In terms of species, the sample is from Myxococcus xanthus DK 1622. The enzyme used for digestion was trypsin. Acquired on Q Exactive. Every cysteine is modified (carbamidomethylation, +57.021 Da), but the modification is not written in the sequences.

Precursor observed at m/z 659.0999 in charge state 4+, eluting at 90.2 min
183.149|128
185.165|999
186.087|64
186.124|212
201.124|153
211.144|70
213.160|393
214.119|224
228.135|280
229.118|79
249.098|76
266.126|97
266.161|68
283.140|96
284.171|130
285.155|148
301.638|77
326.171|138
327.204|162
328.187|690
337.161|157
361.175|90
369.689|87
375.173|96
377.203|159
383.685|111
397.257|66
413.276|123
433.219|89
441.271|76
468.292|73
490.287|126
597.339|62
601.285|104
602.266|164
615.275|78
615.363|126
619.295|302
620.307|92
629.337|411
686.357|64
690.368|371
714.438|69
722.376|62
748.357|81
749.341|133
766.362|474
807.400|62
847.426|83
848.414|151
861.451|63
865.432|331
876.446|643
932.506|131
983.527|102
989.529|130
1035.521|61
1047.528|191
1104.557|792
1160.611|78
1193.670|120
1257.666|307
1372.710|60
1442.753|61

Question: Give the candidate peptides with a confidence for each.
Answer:
1. QHAPNAFVINVANPLDAM(+15.99)VFALHK (99%)

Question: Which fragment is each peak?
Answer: {"y2": 284.171, "y3": 397.257, "y4": 468.292, "y5": 615.363, "y8": 932.506, "y9": 1047.528, "y10": 1160.611, "y11": 1257.666, "y11²⁺": 629.337, "y12²⁺": 686.357, "y13": 1442.753, "b2": 266.126, "b3": 337.161, "b6": 619.295, "b7": 766.362, "b7²⁺": 383.685, "b8": 865.432, "b8²⁺": 433.219, "y2-H2O": 266.161, "y9-CH4SO": 983.527, "y11-CH4SO": 1193.670, "y11-CH4SO²⁺": 597.339, "b2-NH3": 249.098, "b6-H2O": 601.285, "b6-NH3": 602.266, "b6-NH3²⁺": 301.638, "b7-H2O": 748.357, "b7-NH3": 749.341, "b7-NH3²⁺": 375.173, "b8-H2O": 847.426, "internal-PL-CO": 183.149, "internal-NA": 186.087, "internal-NV-CO": 186.124, "internal-LD-CO": 201.124, "internal-PL": 211.144, "internal-NV": 214.119, "internal-IN": 228.135, "internal-LD": 229.118, "internal-APN": 283.140, "internal-NVA": 285.155, "internal-PLD": 326.171, "internal-VIN": 327.204}
Probably mixed in: VIDIWAEITEK, charge 2, m/z 658.86; its peaks: b2 213.160, b3 328.187, y3 377.203, b4 441.271, y4 490.287, y6 690.368, y7 876.446, y8 989.529, y9 1104.557